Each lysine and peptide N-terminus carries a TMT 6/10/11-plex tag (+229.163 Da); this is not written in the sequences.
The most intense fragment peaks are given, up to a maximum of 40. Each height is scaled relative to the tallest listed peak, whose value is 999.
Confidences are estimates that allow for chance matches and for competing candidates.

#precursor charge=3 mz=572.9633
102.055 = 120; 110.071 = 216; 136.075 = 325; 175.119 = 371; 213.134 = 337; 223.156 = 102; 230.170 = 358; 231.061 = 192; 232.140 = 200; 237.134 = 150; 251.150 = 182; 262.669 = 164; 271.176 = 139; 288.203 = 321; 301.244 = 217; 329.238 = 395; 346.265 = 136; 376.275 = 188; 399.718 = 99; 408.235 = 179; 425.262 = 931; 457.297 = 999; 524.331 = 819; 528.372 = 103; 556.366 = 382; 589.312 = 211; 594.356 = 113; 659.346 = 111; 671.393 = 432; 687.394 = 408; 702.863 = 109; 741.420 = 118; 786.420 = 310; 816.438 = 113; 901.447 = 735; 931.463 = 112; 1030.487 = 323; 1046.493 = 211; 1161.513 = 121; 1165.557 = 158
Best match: unknown
Precursor neutral mass: 1715.868 Da

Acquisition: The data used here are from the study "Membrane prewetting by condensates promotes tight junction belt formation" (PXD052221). The sample comes from Canis lupus familiaris. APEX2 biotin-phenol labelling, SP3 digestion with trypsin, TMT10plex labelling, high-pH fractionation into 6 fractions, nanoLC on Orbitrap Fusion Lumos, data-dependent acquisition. Sample details: strain: MDCK-II. Digested with trypsin. Instrument of acquisition: Orbitrap Fusion Lumos.